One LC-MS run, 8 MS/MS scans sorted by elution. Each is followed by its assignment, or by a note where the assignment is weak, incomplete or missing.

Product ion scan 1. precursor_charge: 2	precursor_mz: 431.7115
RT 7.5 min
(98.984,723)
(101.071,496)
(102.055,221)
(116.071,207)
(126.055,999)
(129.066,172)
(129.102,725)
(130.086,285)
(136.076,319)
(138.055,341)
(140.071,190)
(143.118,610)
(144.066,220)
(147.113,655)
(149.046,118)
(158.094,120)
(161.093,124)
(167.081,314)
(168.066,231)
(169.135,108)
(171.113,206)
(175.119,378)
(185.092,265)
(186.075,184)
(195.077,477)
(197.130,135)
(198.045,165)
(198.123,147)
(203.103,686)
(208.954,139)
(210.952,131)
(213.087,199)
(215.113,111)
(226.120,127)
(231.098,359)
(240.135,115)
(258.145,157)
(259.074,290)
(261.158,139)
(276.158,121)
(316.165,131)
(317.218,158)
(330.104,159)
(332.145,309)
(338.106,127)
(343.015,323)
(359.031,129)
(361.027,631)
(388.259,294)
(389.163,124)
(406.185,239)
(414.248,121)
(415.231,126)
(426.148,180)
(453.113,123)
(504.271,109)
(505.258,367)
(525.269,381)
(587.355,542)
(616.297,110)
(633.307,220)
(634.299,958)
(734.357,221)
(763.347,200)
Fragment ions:
- y1, 147.11
- y2, 276.16
- y4, 504.27
- y5, 633.31
- y6, 734.36
- b2, 129.07
- y1-H2O, 129.10
- y1-NH3, 130.09
- y2-H2O, 258.15
- a2, 101.07
- E immonium, 102.06
Leading candidate: GATEEVEK [fairly confident]
Molecular formula: C35H59N9O16; Share of listed intensity explained: 19%; Backbone bonds with an ion: 5 of 7

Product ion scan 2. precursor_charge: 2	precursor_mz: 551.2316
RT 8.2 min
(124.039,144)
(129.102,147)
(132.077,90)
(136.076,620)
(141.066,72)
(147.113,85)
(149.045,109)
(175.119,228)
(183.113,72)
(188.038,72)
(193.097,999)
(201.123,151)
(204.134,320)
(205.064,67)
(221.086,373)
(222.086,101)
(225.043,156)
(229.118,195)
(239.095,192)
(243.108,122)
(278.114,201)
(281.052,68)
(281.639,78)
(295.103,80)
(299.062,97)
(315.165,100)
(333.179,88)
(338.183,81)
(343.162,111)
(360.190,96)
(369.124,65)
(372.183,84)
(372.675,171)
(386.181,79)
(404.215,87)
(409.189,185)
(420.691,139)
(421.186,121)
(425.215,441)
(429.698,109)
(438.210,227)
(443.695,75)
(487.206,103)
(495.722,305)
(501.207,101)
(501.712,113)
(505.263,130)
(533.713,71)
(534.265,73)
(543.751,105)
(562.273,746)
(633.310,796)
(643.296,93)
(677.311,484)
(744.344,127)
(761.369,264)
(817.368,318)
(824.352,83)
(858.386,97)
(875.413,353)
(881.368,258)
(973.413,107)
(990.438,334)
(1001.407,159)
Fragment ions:
- y1, 147.11
- y2, 204.13
- y3, 333.18
- y4, 404.22
- y5, 505.26
- y7, 677.31
- y8, 824.35
- y9, 881.37
- b3, 278.11
- y1-H2O, 129.10
- y3-H2O, 315.17
- y9-CH4SO, 817.37
- a2, 193.10
- Y immonium, 136.08
Leading candidate: GYGM[Oxidation]GDTAEGK [confident]
Molecular formula: C44H68N12O19S; Share of listed intensity explained: 32%; Backbone bonds with an ion: 8 of 10

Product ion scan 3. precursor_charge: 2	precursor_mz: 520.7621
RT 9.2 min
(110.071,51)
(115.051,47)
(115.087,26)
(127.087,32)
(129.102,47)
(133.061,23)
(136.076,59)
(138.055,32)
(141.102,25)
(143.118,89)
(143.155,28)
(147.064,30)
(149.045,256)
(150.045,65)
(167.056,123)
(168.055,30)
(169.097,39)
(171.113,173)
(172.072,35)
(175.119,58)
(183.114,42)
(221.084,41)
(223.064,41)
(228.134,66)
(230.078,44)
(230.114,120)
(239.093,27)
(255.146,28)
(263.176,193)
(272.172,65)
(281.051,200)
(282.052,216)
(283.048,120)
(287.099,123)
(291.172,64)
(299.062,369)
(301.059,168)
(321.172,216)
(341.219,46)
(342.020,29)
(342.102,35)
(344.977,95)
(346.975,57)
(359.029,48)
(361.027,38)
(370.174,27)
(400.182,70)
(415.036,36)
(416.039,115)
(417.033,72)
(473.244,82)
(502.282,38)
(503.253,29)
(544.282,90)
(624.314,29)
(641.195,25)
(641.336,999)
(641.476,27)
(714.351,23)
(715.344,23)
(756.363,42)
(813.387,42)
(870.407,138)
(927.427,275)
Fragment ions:
- y1, 175.12
- y2, 272.17
- y4, 473.24
- y5, 544.28
- y6, 641.34
- y6++, 321.17
- y7, 756.36
- y8, 813.39
- y9, 870.41
- y10, 927.43
- b2, 171.11
- b3, 228.13
- b5, 400.18
- y2-NH3, 255.15
- y6-NH3, 624.31
- y7-NH3++, 370.17
- a2, 143.12
- internal GG, 115.05
- internal PA-CO, 141.10
- internal PA, 169.10
- internal GGG, 172.07
- internal GGD, 230.08
- internal GGGD, 287.10
Leading candidate: LGGGDPASNPR [confident]
Molecular formula: C42H69N15O16; Share of listed intensity explained: 47%; Backbone bonds with an ion: 9 of 10

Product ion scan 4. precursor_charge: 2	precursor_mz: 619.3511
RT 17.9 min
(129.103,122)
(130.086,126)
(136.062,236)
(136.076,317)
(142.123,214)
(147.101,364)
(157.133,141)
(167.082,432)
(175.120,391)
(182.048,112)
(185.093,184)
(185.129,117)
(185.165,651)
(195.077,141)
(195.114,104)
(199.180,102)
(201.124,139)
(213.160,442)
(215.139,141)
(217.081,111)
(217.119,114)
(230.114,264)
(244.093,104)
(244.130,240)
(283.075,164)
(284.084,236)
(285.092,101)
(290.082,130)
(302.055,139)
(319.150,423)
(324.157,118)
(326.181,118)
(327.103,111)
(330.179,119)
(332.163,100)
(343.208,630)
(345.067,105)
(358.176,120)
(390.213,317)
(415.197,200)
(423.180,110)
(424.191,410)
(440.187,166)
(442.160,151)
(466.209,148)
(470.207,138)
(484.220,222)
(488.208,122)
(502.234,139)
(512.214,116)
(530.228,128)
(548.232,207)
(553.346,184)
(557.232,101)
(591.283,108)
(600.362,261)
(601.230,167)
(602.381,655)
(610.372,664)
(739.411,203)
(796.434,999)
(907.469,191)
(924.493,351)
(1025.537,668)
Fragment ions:
- y1, 175.12
- y3, 343.21
- y5, 553.35
- y6, 610.37
- y7, 739.41
- y8, 796.43
- y9, 924.49
- y10, 1025.54
- b2, 213.16
- y3-NH3, 326.18
- y9-NH3, 907.47
- a2, 185.17
- internal GEG, 244.09
Leading candidate: VLTQGEGPIPAR [confident]
Molecular formula: C54H92N16O17; Share of listed intensity explained: 37%; Backbone bonds with an ion: 8 of 11

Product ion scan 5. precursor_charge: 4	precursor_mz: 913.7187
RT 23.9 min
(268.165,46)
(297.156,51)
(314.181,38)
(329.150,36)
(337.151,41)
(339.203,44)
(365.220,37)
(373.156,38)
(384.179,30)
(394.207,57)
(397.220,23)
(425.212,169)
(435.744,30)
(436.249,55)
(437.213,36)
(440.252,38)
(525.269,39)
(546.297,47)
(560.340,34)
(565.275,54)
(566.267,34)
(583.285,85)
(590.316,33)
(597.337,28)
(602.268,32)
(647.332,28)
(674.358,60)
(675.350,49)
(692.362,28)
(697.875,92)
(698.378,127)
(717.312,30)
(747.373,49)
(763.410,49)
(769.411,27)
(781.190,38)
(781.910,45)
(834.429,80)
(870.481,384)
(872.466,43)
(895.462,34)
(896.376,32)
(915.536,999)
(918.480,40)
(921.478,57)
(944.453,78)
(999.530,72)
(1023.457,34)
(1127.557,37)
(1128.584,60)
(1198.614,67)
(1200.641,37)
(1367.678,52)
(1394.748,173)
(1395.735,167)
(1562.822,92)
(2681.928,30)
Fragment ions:
- y5, 546.30
- y6, 674.36
- y8, 870.48
- y8++, 435.74
- y9, 999.53
- y11, 1198.61
- y13, 1394.75
- y13++, 697.88
- y15, 1562.82
- y15++, 781.91
- b6, 583.29
- b9, 921.48
- b5-H2O, 437.21
- b6-H2O, 565.28
- b6-NH3, 566.27
- internal APV, 268.17
- internal APQ, 297.16
- internal QPI, 339.20
- internal PAPV, 365.22
- internal QPM[Oxidation], 373.16
- internal PQPA, 394.21
- internal PQAQ, 425.21
- internal TIQP, 440.25
- internal PVAQE, 525.27
- y13++ iso1, 698.38
Leading candidate: SAPQAQPIQPM[Oxidation]QTQTIQPQPAPVAQEPVQTVNGR [fairly confident]
Molecular formula: C156H255N47O52S; Share of listed intensity explained: 45%; Backbone bonds with an ion: 9 of 33

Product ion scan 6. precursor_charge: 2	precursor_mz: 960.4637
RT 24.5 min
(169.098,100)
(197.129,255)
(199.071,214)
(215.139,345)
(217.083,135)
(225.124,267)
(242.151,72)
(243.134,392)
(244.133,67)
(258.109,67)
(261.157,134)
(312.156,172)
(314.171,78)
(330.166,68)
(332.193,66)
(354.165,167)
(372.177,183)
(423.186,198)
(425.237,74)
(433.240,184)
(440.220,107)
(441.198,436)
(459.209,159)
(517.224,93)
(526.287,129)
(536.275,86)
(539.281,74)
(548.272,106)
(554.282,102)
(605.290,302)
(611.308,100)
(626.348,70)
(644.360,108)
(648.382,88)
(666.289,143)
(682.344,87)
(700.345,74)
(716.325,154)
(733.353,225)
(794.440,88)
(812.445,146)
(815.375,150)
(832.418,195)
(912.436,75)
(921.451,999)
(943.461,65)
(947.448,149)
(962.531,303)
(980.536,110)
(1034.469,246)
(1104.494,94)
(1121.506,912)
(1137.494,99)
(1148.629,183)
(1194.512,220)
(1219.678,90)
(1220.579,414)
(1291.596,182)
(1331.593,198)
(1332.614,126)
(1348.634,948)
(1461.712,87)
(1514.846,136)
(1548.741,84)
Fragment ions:
- y2, 261.16
- y3, 332.19
- y4, 433.24
- y5, 548.27
- y6, 605.29
- y7, 733.35
- y8, 832.42
- y9, 947.45
- y10, 1034.47
- y11, 1121.51
- y12, 1220.58
- y13, 1291.60
- y14, 1348.63
- y15, 1461.71
- y16, 1548.74
- b2, 243.13
- b3, 372.18
- b4, 459.21
- b7, 700.35
- y2-NH3, 244.13
- y7-NH3, 716.33
- y11-NH3, 1104.49
- y14-NH3, 1331.59
- b2-H2O, 225.12
- b3-H2O, 354.17
- b4-H2O, 441.20
- b5-H2O, 554.28
- b6-H2O, 611.31
- b7-H2O, 682.34
- a2, 215.14
- internal ES-H2O, 199.07
- internal ES, 217.08
- internal IGA, 242.15
- internal LES-H2O, 312.16
- internal LES, 330.17
Leading candidate: ELESIGAVSSDVQGDTANK [confident]
Molecular formula: C78H130N22O34; Share of listed intensity explained: 63%; Backbone bonds with an ion: 16 of 18

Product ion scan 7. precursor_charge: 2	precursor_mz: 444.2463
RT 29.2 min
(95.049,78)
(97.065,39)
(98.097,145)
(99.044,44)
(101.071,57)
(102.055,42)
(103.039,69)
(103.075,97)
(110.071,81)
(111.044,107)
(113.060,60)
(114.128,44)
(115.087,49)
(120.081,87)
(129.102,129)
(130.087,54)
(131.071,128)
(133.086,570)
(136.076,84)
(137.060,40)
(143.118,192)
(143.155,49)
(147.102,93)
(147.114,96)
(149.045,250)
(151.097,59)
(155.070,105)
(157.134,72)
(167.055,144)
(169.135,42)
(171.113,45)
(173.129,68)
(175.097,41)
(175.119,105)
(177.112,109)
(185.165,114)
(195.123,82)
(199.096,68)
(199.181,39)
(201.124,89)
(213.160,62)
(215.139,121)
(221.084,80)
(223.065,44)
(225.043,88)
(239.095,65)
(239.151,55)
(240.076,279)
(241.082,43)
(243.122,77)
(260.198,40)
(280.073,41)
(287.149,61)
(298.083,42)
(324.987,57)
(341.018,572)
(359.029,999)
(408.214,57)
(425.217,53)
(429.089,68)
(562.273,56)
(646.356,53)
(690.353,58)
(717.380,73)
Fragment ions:
- y1, 147.11
- y1-H2O, 129.10
- y1-NH3, 130.09
- a1, 101.07
- E immonium, 102.06
Leading candidate: QVVDELGK [tentative]

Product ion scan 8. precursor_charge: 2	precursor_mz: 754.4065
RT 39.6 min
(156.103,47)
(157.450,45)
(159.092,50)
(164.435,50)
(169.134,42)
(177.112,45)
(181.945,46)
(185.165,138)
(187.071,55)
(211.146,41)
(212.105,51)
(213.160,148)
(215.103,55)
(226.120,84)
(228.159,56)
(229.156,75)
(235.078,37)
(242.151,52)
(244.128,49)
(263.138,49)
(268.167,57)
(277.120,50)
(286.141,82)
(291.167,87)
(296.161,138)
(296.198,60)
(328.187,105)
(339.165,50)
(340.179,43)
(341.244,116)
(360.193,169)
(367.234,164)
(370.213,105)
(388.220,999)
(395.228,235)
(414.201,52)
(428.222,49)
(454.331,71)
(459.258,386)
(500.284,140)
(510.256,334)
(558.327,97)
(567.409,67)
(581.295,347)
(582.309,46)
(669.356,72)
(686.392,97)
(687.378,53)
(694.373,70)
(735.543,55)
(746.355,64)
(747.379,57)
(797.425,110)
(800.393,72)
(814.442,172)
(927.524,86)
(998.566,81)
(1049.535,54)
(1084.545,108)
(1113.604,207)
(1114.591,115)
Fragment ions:
- y3, 291.17
- y4, 388.22
- y5, 459.26
- y6, 558.33
- y7, 686.39
- y8, 814.44
- y9, 927.52
- y10, 998.57
- y11, 1113.60
- b3, 296.16
- b4, 395.23
- b5, 510.26
- b6, 581.30
- b7, 694.37
- y4-H2O, 370.21
- y7-NH3, 669.36
- y8-NH3, 797.43
- a3, 268.17
- a4, 367.23
- internal LV-CO, 185.17
- internal DA, 187.07
- internal LV, 213.16
- internal VD, 215.10
- internal APG, 226.12
- internal LQ, 242.15
- internal VDA, 286.14
- internal LVD, 328.19
Leading candidate: [Gln->pyro-Glu]-QALVDALQQVAPGSK [fairly confident]
Molecular formula: C66H110N18O22; Share of listed intensity explained: 68%; Backbone bonds with an ion: 10 of 14

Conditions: Proteins were cut into peptides with trypsin. Mass spectrometer Orbitrap Exploris 240, fragmentation HCD.